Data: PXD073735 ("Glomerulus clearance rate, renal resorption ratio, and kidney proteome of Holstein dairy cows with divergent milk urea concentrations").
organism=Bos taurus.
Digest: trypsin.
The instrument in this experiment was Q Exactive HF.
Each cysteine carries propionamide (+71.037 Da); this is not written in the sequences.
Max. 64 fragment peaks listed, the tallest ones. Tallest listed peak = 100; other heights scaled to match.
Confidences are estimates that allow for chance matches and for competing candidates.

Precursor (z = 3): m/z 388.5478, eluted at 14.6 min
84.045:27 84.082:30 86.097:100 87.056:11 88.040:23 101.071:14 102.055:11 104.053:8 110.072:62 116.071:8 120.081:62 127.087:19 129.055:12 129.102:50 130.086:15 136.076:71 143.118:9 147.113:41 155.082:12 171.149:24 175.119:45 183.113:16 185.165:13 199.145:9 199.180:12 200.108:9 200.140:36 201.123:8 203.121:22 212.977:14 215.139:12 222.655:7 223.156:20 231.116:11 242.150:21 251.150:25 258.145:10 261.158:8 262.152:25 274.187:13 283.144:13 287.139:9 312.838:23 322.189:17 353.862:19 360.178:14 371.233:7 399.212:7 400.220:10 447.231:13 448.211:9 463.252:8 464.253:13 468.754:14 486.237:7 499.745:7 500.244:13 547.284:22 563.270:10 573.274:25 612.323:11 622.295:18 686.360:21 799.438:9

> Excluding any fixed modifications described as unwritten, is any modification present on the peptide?
No modification to report.

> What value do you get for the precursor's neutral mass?
(m/z − 1.00728) × 3 = 1162.622 Da.

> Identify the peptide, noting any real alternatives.
NLHLISSHSR, very high

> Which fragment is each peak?
m/z 86.097: imm L/I
m/z 110.072: imm H
m/z 175.119: y1
m/z 200.140: a2
m/z 573.274: y5
m/z 262.152: y2
m/z 312.838: y8³⁺
m/z 686.360: y6
m/z 468.754: y8²⁺
m/z 87.056: a1
m/z 400.220: y7²⁺
m/z 799.438: y7
m/z 200.108: y3²⁺
m/z 287.139: y5²⁺
m/z 399.212: y3
m/z 486.237: y4